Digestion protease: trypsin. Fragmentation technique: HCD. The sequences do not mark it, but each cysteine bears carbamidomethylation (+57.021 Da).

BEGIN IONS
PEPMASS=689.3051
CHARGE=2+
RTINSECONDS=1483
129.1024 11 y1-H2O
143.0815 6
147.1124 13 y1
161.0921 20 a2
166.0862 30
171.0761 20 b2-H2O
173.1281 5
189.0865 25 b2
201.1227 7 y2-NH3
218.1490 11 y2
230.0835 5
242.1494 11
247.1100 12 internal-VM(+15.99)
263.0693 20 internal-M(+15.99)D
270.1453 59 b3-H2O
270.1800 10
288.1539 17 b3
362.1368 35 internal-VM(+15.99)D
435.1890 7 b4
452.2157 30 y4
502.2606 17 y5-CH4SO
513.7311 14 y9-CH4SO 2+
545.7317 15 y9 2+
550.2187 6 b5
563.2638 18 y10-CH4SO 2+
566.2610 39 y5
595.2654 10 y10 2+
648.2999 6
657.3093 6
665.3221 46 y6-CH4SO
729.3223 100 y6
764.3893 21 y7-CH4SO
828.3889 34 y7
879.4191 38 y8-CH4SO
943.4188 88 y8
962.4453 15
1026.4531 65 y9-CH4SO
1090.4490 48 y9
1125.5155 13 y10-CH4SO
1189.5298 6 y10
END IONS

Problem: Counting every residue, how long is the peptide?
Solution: 12 residues in total.

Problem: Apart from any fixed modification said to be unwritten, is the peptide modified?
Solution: Yes. What should be reported: oxidation on M4 and oxidation on M10.

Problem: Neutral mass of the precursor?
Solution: 1376.596 Da. Working: subtract the proton mass 1.00728 from the m/z, then multiply by 2.

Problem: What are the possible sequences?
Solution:
- STVM(+15.99)DVYNSM(+15.99)AK - near certain, 99%

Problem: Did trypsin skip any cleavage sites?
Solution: Missed sites: 0.

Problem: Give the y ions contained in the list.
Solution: y1, y2, y4, y5, y6, y7, y8, y9 and y10.

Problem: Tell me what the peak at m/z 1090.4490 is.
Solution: The ion y9 accounts for m/z 1090.4490: the last 9 residues (MDVYNSMAK), charge 1+.

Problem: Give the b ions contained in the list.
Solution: b2, b3, b4 and b5.